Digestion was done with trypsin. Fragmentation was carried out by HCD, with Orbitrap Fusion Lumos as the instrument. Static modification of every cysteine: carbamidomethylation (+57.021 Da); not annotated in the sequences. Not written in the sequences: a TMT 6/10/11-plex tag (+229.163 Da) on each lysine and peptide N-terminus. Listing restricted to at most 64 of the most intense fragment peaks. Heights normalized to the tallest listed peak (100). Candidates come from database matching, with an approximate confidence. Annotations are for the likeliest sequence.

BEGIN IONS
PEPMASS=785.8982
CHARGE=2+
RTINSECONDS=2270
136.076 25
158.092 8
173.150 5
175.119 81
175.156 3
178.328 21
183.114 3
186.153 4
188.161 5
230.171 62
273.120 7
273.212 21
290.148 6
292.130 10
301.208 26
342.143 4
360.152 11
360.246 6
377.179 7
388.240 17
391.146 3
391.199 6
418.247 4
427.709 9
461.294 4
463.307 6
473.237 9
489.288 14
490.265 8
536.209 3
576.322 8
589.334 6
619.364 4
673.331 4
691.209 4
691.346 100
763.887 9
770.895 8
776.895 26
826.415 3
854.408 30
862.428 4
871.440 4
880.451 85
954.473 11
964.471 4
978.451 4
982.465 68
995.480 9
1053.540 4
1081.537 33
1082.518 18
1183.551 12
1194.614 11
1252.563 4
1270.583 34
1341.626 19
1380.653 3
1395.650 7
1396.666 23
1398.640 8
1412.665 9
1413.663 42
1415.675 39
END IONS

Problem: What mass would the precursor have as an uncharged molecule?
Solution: Multiplying (m/z − 1.00728) by 2 gives a neutral mass of 1569.782 Da.

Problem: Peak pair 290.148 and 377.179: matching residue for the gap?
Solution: A difference of 87.031 is observed; it matches serine (S), residue mass 87.032.

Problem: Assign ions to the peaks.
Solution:
y1 +R: 175.119
y2 +D: 290.148
y3 +S: 377.179
y4 +I: 490.265
y5 +V: 589.334
y7 +YQ: 880.451
y8 +D: 995.480
y9 +S: 1082.518
y10 +T: 1183.551
y11 +S: 1270.583
b1 +A: 301.208
b2 +S: 388.240
b3 +T: 489.288
b4 +S: 576.322
b5 +D: 691.346
b6 +Y: 854.408
b7 +Q: 982.465
b8 +V: 1081.537
b9 +I: 1194.614
b11 +SD: 1396.666
y1-NH3: 158.092
y2-NH3: 273.120
y3-NH3: 360.152
y4-NH3: 473.237
y7-H2O: 862.428
y8-NH3: 978.451
y11-H2O: 1252.563
b5-H2O: 673.331
b7-H2O: 964.471
a1: 273.212
a2: 360.246
a3: 461.294
a6: 826.415
a7: 954.473
a8: 1053.540
p-H2O(2+): 776.895
int(YQ): 292.130
int(STSD): 391.146
int(YQV): 391.199
immonium Y: 136.076
intact tag: 230.171

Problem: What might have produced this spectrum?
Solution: ASTSDYQVISDR
P(correct): 0.99

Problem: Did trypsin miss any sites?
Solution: It has none.